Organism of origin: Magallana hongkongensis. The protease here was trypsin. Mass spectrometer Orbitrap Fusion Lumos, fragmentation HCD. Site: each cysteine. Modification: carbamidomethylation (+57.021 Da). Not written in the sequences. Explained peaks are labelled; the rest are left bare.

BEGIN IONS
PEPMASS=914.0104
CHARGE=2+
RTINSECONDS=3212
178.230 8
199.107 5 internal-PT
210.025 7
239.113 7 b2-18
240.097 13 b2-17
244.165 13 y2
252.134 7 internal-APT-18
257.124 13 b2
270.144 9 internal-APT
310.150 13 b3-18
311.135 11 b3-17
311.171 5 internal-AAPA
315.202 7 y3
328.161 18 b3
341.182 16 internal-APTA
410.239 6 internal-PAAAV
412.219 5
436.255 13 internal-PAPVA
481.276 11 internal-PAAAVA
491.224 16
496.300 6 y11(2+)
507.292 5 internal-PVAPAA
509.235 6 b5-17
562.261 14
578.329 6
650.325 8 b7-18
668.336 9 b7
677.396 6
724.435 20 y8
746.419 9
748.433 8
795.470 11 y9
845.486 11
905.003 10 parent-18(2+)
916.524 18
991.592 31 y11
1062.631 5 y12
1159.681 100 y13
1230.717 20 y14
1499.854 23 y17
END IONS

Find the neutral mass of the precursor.
Evaluating 2 × (m/z − 1.00728) gives 1826.006 Da.

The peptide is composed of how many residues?
20 amino acid residues.

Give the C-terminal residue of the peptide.
K = lysine.

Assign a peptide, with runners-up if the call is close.
QQAPTAAPAPVAPAAAVAPK
Probability: 0.99

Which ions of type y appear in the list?
y2, y3, y8, y9, y11, y12, y13, y14 and y17.

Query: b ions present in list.
b2, b3 and b7.

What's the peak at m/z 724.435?
The ion at m/z 724.435 is y8, corresponding to the last 8 residues (PAAAVAPK), charge 1+.

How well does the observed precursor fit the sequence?
By calculation the m/z is 914.0098, which means an error of +0.7 ppm.